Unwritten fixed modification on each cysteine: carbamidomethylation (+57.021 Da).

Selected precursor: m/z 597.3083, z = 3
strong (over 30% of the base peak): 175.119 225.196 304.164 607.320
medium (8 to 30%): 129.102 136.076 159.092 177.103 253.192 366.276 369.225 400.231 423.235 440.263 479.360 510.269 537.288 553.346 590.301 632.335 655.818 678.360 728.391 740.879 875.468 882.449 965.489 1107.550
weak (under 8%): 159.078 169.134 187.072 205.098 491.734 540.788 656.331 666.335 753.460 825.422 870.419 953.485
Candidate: DKLWFFAGFAPSFTR
Match confidence: almost certain
Could also be: n/a
Modifications: none
Elemental formula: C89H120N20O20
Measured neutral mass: 1788.903 Da
Order not fixed by the main ion series: D1-F6, F13-T14
Ions assigned:
immonium W 159.09
y1+ 175.12
int GF-CO 177.10
int GF 205.10
y5++ 304.16
y3+ 423.24
y4+ 510.27
y5+ 607.32
y6+ 678.36
y7+ 825.42
y8+ 882.45
y9+ 953.49
b8+ 965.49
Probable second peptide in the scan: RTVEELFYSLLAPPR (3+, m/z 597.67): y3+ 369.23, y4+ 440.26, y5+ 553.35, b6+ 728.39, y7+ 753.46, b7+ 875.47

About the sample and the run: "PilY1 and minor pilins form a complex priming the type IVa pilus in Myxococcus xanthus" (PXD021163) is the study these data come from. The biological source of the sample is Myxococcus xanthus DK 1622. Recorded for this sample: strain: DK1622 derivative. The proteins were cleaved with trypsin. The spectra were recorded on Q Exactive.